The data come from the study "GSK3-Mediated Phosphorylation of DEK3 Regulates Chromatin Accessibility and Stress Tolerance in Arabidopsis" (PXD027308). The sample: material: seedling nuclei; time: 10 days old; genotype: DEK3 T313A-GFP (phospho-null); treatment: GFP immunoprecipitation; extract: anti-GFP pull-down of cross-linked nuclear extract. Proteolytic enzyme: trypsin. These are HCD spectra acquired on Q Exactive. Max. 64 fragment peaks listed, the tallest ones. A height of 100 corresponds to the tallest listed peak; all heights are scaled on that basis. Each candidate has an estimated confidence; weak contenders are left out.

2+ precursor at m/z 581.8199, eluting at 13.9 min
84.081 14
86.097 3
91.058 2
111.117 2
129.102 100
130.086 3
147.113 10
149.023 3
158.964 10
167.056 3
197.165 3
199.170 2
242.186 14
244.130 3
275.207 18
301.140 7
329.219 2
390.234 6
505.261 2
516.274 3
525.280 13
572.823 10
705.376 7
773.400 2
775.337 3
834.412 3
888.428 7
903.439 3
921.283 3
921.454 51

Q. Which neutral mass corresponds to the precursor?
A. 1161.625 Da. Working: subtract the proton mass 1.00728 from the m/z, then multiply by 2.

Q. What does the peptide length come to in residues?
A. Length: 10 residues.

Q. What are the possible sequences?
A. {"LKSETVDDKK": "99%"}

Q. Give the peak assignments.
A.
* 147.113 = y1
* 275.207 = y2
* 390.234 = y3
* 505.261 = y4
* 705.376 = y6
* 834.412 = y7
* 921.454 = y8
* 525.280 = y9²⁺
* 242.186 = b2
* 329.219 = b3
* 773.400 = b7
* 888.428 = b8
* 129.102 = y1-H2O
* 130.086 = y1-NH3
* 903.439 = y8-H2O
* 516.274 = y9-H2O²⁺
* 244.130 = int. DK
* 84.081 = imm. K-NH3
* 86.097 = imm. L/I

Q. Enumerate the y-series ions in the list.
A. y1, y2, y3, y4, y6, y7, y8 and y9.

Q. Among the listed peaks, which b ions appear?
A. b2, b3, b7 and b8.

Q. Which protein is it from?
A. Sister chromatid cohesion protein PDS5 homolog A (PDS5A, B6EUB3), residues 778 to 787; the same sequence is also encoded elsewhere (other genes: 4).